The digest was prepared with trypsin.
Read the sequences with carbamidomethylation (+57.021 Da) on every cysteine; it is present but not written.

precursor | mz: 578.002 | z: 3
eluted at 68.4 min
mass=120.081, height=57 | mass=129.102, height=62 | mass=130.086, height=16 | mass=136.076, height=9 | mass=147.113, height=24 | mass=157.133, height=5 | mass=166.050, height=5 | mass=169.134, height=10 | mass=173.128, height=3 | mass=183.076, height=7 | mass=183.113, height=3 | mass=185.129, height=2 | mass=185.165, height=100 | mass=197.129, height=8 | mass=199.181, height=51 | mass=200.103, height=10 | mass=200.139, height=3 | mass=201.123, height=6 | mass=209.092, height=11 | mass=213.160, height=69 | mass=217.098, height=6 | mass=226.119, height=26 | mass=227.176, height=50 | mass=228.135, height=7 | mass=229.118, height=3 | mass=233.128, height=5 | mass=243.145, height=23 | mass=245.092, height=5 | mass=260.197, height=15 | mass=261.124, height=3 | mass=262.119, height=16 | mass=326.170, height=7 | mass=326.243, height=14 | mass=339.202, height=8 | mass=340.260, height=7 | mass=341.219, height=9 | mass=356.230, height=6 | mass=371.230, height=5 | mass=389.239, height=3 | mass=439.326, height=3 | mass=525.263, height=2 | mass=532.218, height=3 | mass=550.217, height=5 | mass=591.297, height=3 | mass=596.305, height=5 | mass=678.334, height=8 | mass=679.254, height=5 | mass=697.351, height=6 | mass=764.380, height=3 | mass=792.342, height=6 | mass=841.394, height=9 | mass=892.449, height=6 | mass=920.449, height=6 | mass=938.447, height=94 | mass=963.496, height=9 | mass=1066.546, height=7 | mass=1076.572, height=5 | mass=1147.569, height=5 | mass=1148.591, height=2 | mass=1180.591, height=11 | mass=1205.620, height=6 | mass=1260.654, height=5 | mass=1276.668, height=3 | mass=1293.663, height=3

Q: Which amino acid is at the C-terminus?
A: K, that is, lysine.

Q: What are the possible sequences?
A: VLILLNKPYSSDEIK
Est. probability: 0.99

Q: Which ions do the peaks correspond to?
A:
147.113  y1
260.197  y2
389.239  y3
591.297  y5
678.334  y6
841.394  y7
938.447  y8
1066.546  y9
1180.591  y10
1293.663  y11
213.160  b2
326.243  b3
439.326  b4
129.102  y1-H2O
130.086  y1-NH3
371.230  y3-H2O
525.263  y9-NH3^2
185.165  a2
199.181  LI-CO internal
200.139  LN-CO internal
227.176  LI internal
228.135  LN internal
233.128  PY-CO internal
243.145  NK internal
261.124  PY internal
340.260  LIL internal
341.219  LLN internal
356.230  LNK internal
550.217  PYSSD internal
679.254  PYSSDE internal
136.076  imm. Y

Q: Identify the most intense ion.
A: You are looking at a2 at m/z 185.165, which corresponds to the first 2 residues (VL), charge 1+, minus CO.

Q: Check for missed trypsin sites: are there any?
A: No missed sites.

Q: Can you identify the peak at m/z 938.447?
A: m/z 938.447 is identified as y8, representing the last 8 residues (PYSSDEIK), charge 1+.

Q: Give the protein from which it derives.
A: Lipoprotein (HGK51_03730, A0ABD7CD29, Helicobacter pylori), residues 106 to 120 (other genes whose proteins hold it: 6).